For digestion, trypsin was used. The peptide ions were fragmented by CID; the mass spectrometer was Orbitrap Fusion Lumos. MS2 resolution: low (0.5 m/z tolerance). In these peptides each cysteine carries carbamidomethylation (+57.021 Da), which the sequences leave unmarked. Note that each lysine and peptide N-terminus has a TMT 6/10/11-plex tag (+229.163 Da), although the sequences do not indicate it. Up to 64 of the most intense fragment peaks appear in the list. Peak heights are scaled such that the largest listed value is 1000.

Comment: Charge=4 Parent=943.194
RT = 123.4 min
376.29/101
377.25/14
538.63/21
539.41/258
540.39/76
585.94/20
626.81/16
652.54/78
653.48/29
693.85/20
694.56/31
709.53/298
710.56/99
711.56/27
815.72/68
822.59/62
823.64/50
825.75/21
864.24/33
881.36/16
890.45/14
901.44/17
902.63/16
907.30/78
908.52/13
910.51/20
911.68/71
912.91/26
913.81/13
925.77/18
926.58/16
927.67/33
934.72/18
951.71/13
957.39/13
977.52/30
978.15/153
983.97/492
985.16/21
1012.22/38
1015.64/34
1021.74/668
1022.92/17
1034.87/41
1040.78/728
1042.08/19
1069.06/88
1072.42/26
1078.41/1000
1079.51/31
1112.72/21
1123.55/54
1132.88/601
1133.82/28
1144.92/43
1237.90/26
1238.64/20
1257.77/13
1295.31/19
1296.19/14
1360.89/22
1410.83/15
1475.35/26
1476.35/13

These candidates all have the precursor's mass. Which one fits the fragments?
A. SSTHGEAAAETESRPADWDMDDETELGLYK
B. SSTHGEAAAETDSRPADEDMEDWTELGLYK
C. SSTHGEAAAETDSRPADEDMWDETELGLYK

Candidate C. b and y ions matched in the spectrum: 14 for A, 16 for B and 19 for C.

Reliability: almost certain, 99%
Fragment matches:
376.29: y1 +K
539.41: y2 +Y
652.54: y3 +L
709.53: y4 +G
822.59: y5 +L
585.94: b10^2+
693.85: b12^2+ +TD
1021.74: b18^2+
377.25: y1 isotope
540.39: y2 isotope
653.48: y3 isotope
710.56: y4 isotope